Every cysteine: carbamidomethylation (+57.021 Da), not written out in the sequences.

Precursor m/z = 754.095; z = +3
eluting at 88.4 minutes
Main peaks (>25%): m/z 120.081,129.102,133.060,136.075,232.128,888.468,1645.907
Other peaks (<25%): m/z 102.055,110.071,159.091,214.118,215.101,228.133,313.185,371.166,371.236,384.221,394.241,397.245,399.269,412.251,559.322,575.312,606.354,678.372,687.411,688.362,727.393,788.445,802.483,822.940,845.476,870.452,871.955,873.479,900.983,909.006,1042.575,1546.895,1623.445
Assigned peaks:
133.060 → y1 +N
232.128 → y2 +V
313.185 → b3 +(ac)-AAK
412.251 → b4 +V
559.322 → b5 +F
688.362 → b6 +E
888.468 → b8 +SI
1645.907 → b16
214.118 → y2-H2O
215.101 → y2-NH3
678.372 → y15-NH3++
394.241 → b4-H2O
870.452 → b8-H2O
228.133 → int VAG
102.055 → immonium E
120.081 → immonium F
Top hit: (ac)-AAKVFESIGKFGLALAVAGGVVN
Estimated probability: 0.90
Molecular formula: C105H170N26O29; Explained intensity: 59%; Source protein: Prohibitin 1 (Phb1, P67778); Measured neutral mass: 2259.263 Da; Stretches of unproven order: A1-K3, S7-I8, G9-A16, V17-V21

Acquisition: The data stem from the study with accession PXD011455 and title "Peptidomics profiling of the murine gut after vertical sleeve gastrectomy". The sample was prepared from Mus musculus. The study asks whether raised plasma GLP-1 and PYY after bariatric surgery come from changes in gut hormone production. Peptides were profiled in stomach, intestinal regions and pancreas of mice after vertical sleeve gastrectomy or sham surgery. Experimental condition: extract: 80% acetonitrile supernatant, HLB solid phase extraction, reduced and alkylated peptides. These are peptides measured without any protease digest. The instrument was Q Exactive.